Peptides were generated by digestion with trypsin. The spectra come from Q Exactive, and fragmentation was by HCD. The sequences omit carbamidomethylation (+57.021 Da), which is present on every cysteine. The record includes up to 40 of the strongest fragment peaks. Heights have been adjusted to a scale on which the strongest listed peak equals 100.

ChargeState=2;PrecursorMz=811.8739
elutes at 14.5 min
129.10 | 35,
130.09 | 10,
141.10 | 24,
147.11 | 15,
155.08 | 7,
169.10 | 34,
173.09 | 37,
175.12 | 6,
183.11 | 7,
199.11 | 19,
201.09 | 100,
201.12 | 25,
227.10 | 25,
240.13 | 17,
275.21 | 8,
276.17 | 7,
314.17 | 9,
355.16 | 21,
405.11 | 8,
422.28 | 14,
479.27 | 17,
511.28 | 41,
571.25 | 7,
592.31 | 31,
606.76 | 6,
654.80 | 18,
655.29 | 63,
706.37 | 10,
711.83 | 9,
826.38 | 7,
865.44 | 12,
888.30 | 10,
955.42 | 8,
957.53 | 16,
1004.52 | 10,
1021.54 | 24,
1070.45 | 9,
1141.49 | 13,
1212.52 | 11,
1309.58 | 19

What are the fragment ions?
y1-H2O	129.10
y1-NH3	130.09
int(PA-CO)	141.10
y1	147.11
int(PA)	169.10
a2	173.09
b2	201.09
int(PAA)	240.13
y2	275.21
int(FK)	276.17
b3	314.17
int(PAAD)	355.16
int(DQ[+0.9840]C)	405.11
y3	422.28
y9^2	571.25
y10^2	606.76
y11^2	655.29
y12^2	711.83
y6	826.38
y7	955.42
y8	1070.45
y9	1141.49
y10	1212.52
y11	1309.58

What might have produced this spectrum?
AELPAADQ[+0.9840]CEDFKK
Match probability: 99%

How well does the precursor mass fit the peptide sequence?
Using the theoretical m/z of 811.8720, one obtains an error of +2.4 ppm.

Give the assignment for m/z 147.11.
The m/z 147.11 peak is y1, meaning the last residue (K), charge 1+.

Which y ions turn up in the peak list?
y1, y2, y3, y6, y7, y8, y9, y10, y11 and y12.

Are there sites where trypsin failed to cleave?
1, C-terminal to K13.